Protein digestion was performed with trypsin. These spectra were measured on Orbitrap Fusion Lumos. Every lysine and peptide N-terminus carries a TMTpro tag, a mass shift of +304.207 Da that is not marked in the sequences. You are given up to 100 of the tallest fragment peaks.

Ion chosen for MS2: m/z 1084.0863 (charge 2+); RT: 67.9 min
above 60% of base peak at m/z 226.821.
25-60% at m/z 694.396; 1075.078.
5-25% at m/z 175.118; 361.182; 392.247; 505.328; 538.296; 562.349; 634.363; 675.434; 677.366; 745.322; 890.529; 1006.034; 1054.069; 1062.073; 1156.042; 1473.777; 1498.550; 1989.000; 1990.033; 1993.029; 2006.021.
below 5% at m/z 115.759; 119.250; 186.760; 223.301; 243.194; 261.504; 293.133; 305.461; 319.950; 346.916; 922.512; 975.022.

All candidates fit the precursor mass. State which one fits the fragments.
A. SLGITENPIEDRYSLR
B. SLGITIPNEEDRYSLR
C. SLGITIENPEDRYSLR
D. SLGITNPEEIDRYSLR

D
A count of matched b and y ions gives 9 for A, 9 for B, 9 for C and 11 for D.

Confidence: 99%
Matched peaks: 175.118 = y1 | 392.247 = b1 | 505.328 = b2 | 538.296 = y4 | 562.349 = b3 | 675.434 = b4 | 677.366 = y5-17 | 694.396 = y5 | 890.529 = b6 | 922.512 = y7 | 1075.078 = precursor-18(2+) | 1473.777 = b11 | 1993.029 = b15